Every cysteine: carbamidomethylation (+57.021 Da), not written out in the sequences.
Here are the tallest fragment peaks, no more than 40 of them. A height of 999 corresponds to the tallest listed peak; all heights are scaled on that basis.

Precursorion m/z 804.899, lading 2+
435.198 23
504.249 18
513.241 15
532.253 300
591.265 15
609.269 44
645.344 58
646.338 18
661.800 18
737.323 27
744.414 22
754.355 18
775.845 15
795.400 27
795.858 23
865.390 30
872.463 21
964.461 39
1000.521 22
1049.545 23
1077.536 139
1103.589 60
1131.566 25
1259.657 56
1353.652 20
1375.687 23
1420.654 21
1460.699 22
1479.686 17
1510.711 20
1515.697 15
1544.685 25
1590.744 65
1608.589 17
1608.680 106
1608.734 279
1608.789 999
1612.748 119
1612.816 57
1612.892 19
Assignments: 435.198 y3 +CQK, 532.253 y4 +P, 645.344 y5 +I, 744.414 y6 +V, 872.463 y7 +Q, 1000.521 y8 +Q, 1131.566 y9 +M, 1259.657 y10 +K, 609.269 b5, 737.323 b6 +Q, 865.390 b7 +Q, 964.461 b8 +V, 1077.536 b9 +I, 591.265 b5-H2O, 1049.545 a9, 1608.789 p
Peptide: YADKMQQVIPCQK 99%
Modified residues: only the fixed ones
Theoretical neutral mass: 1607.7800 Da
Bond coverage: 8 of 12
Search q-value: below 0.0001
Protein match: Periplasmic heavy metal sensor (D1631_03330, A0A3M7TC51)
Location: 124-136
Species: Chryseobacterium nematophagum
Measured neutral mass: 1607.783 Da

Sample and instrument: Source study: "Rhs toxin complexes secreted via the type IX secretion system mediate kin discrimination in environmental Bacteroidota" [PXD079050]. organism=Chryseobacterium nematophagum. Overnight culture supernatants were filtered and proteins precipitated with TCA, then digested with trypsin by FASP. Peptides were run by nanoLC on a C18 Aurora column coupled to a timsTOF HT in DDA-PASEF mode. Sample details: material: culture supernatant (secreted proteins); time: overnight culture; extract: TCA precipitation. Digestion: trypsin. Analysis was carried out on timsTOF HT.